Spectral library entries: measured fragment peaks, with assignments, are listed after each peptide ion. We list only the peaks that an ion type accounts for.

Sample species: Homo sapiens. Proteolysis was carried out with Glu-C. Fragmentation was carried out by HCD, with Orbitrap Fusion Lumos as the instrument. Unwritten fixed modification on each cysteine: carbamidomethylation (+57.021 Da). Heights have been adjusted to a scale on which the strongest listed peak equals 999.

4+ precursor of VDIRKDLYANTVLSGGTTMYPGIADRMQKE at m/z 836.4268
1144.5802: 999 (y10)
136.0759: 528 (imm(Y))
978.4753: 443 (y18^2 M+1)
921.4318: 304 (y17^2)
977.9726: 282 (y18^2)
148.0605: 218 (y1)
572.7944: 215 (y10^2)
877.9172: 211 (y16^2)
686.3735: 181 (b12-NH3^2)
636.8383: 175 (b11-NH3^2)
1307.6439: 175 (y11)
1047.5211: 112 (y9)
944.5065: 111 (b18-H2O^2 M+1)
770.3759: 109 (y13^2)
173.1285: 104 (internal-TV-CO)
201.1236: 103 (internal-TV)
877.4219: 92 (y7)
276.1563: 92 (y2)
1027.5081: 90 (y19^2)
691.3586: 87 (y5)
944.0050: 77 (b18-H2O^2)
1188.6475: 76 (b10)
654.3218: 75 (y11^2)
849.4055: 73 (y15^2)
P(correct): 99%

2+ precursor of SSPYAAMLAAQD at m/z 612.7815
262.1036: 999 (y2)
245.0770: 953 (y2-NH3)
244.0930: 877 (y2-H2O)
200.1030: 866 (internal-AQ)
647.3223: 621 (internal-PYAAML)
332.1608: 555 (internal-PYA)
403.1979: 523 (internal-PYAA)
559.2514: 446 (b6-H2O)
333.1407: 437 (y3)
534.2383: 414 (internal-PYAAM)
316.1691: 408 (internal-AML)
316.1142: 392 (y3-NH3)
387.2065: 360 (internal-AAML)
101.0711: 349 (imm(Q))
86.0965: 332 (imm(L/I))
271.1405: 330 (internal-AAQ)
233.1286: 326 (internal-PY-CO)
261.1235: 324 (internal-PY)
175.0714: 276 (b2)
143.0816: 259 (internal-AA)
134.0449: 251 (y1)
577.2623: 233 (b6)
690.2916: 231 (b7-H2O)
147.0765: 231 (a2)
708.3023: 227 (b7)
488.2141: 216 (b5-H2O)
517.2621: 213 (y5)
404.1777: 210 (y4)
254.1137: 169 (b3-H2O)
821.3864: 162 (b8)
387.1515: 157 (y4-NH3)
115.0867: 152 (internal-AA-CO)
136.0758: 144 (imm(Y))
185.1285: 137 (internal-LA)
384.2245: 136 (internal-LAAQ)
245.1319: 130 (internal-ML)
803.3757: 130 (b8-H2O)
417.1772: 127 (b4-H2O)
506.2265: 121 (b5)
892.4221: 110 (b9)
256.1659: 98 (internal-LAA)
419.1931: 97 (internal-SPYA)
P(correct): 99%

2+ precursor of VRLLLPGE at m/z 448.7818
595.4296: 999 (b5)
302.1352: 729 (y3)
567.4346: 531 (a5)
482.3457: 302 (b4)
86.0967: 301 (imm(L/I))
155.0818: 254 (internal-PG)
148.0607: 230 (y1)
749.5031: 137 (b7)
84.0447: 110 (imm(E-H2O))
130.0502: 102 (y1-H2O)
102.0552: 89 (imm(E))
454.3509: 85 (a4)
205.0823: 73 (y2)
239.1508: 67 (b2-NH3)
284.1248: 51 (y3-H2O)
721.5087: 50 (a7)
352.2347: 45 (b3-NH3)
256.1774: 45 (b2)
369.2614: 41 (b3)
127.0869: 38 (internal-PG-CO)
183.1495: 29 (internal-LP-CO)
415.2205: 29 (y4)
465.3188: 29 (b4-NH3)
211.1446: 14 (internal-LP)
112.0873: 13 (imm(R-NH3))
187.0714: 12 (y2-H2O)
P(correct): 99%